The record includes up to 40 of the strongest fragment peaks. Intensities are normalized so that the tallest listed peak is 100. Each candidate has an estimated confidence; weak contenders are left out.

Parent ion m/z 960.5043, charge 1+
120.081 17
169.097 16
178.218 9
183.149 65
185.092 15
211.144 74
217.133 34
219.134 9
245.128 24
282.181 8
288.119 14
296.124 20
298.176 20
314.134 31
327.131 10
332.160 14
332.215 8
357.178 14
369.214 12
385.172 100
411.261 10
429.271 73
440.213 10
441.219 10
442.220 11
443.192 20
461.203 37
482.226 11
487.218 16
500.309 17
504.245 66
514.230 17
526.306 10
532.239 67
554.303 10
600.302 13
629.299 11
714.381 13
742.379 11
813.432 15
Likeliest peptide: FPSEAPISL
Reliability: almost certain, 99%
Modified residues: none
Chemical formula: C45H69N9O14
Theoretical neutral mass: 959.4964 Da
Error: +0.7 ppm
Cleavages seen: 7 of 8
Protein match: Transmembrane protein 131-like (TMEM131L, A2VDJ0)
Location: 1356-1364
Observed mass: 959.497 Da
Ion assignments: 120.081: Imm-F; 217.133: a2; 219.134: y2; 245.128: b2; 282.181: internal API; 288.119: internal SEA; 296.124: internal PSE-H2O; 298.176: internal PIS; 314.134: internal PSE; 332.160: b3; 332.215: y3; 369.214: internal APIS; 385.172: internal PSEA; 411.261: y4-H2O; 429.271: y4; 443.192: b4-H2O; 461.203: b4; 482.226: internal PSEAP; 500.309: y5; 504.245: a5; 514.230: b5-H2O; 532.239: b5; 714.381: a7; 742.379: b7; 813.432: y8

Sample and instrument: Source species: Homo sapiens. Experimental condition: extract: HLA-I bound peptides (immunoprecipitation). Keep in mind that nobody digested this sample with a protease before measuring it. Mass spectrometer: Orbitrap Fusion Lumos. Fragmentation method: HCD.